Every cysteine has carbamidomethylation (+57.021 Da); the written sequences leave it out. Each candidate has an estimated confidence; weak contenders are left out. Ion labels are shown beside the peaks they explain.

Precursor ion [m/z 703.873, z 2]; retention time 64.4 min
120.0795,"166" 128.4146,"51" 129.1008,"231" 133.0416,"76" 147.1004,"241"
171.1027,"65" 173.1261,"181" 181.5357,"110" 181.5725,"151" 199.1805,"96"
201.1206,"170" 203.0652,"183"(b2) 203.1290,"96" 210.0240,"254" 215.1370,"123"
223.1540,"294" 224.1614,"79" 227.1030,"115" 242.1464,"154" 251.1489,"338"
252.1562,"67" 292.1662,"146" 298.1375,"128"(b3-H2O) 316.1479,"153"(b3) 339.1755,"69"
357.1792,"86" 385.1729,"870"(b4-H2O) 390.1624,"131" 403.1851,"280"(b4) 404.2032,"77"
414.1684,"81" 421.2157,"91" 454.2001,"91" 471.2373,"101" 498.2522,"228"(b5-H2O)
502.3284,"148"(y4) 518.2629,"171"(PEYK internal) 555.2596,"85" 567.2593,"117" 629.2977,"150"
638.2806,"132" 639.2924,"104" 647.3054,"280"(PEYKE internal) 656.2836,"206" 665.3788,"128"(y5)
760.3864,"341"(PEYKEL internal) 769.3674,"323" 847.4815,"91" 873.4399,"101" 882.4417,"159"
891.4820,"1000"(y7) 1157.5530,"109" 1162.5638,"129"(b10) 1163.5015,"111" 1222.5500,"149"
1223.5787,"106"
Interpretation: SDISIPEYKELL (confidence 99%)
Mods: none
Chemical formula: C64H103N13O22
Bonds covered: 7 of 11
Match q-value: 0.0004
Protein: Mammaglobin-B (SCGB2A1, O75556)
Residues: 35-46
Neutral mass: 1405.731 Da
Residues the ladder does not order: S1-D2, P6-E7, K9-E10

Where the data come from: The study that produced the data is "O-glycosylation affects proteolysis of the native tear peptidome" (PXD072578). The specimen is from Homo sapiens. Conditions of this sample: material: tear fluid; extract: endogenous peptides (10 kDa filtrate). There was no protease digestion in this experiment. MS/MS on Orbitrap Eclipse, fragmentation by HCD.